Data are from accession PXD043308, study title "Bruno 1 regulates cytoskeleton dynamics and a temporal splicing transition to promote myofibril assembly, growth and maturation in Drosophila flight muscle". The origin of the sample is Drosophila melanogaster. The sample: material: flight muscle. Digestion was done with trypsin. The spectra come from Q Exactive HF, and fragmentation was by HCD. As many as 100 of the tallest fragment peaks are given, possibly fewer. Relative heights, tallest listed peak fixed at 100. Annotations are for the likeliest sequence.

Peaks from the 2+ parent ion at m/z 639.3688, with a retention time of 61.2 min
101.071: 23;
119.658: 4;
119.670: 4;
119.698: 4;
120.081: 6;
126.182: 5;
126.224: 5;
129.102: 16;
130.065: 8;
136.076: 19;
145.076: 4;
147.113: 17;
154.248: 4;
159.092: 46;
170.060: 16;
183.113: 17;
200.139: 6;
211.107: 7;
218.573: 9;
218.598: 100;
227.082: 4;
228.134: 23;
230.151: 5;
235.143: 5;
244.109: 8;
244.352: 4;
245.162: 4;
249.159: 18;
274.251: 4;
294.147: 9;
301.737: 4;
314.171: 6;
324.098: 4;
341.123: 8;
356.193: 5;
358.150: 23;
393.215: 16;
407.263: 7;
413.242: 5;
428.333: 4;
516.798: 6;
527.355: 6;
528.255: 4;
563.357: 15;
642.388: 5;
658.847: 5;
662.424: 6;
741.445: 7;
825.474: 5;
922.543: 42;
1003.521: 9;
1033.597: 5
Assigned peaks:
- y1+ +K, 147.113
- y3+ +FL, 407.263
- y5+ +GV, 563.357
- y6+ +V, 662.424
- y7+ +Y, 825.474
- y7++, 413.242
- y8+ +P, 922.543
- b2+ +LN, 228.134
- b3+ +Q, 356.193
- y1-H2O+, 129.102
- b2-NH3+, 211.107
- a2+, 200.139
- imm(Q), 101.071
- imm(F), 120.081
- imm(Y), 136.076
Possible identities:
* LNQPYVGVFLK	very high
Modified residues: none; Calculated mass: 1276.7180 Da; Intensity explained: 33%; Bonds covered: 7 of 10; From protein: Lon protease homolog, mitochondrial (Lon, Q7KUT2); Location: 129-139; Organism: Drosophila melanogaster; Neutral mass: 1276.723 Da; Stretches of unproven order: L1-N2, G7-V8, F9-L10